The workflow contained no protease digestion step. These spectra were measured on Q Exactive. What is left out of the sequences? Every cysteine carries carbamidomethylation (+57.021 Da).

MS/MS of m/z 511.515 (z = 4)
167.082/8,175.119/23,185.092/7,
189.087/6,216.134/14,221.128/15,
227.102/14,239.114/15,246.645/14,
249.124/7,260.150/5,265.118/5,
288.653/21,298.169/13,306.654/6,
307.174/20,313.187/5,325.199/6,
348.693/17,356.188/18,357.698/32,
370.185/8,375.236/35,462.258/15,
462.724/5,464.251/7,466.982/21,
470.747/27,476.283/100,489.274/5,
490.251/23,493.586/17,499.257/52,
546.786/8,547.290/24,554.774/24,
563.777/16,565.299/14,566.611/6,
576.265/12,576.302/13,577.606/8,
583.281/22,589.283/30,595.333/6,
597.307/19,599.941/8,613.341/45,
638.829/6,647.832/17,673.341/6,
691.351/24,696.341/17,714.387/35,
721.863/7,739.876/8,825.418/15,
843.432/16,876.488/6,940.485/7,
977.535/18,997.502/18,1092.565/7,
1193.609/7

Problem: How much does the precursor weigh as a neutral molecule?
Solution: Taking the proton mass 1.00728 off the m/z and then multiplying by 4 gives 2042.031 Da.

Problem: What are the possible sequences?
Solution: SKTFTPSTTDTSTRKSQAV, 0.99

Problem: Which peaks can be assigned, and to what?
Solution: 691.351 (y13 2+) | 597.307 (y11 2+) | 977.535 (y9) | 493.586 (y14 3+) | 647.832 (y12 2+) | 565.299 (b5) | 216.134 (b2) | 546.786 (y10 2+) | 739.876 (y14 2+) | 464.251 (b4) | 1092.565 (y10) | 1193.609 (y11) | 638.829 (y12-H2O 2+) | 876.488 (y8) | 489.274 (y9 2+)

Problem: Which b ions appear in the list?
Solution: b2, b4 and b5.

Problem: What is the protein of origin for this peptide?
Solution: C5a anaphylatoxin chemotactic receptor 1 (C5ar1, P30993, Mus musculus), residues 333 to 351.

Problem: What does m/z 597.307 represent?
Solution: What appears at m/z 597.307 is y11 2+, namely the last 11 residues (TDTSTRKSQAV), charge 2+.

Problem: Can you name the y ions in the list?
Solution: y8, y9, y10, y11, y12, y13 and y14.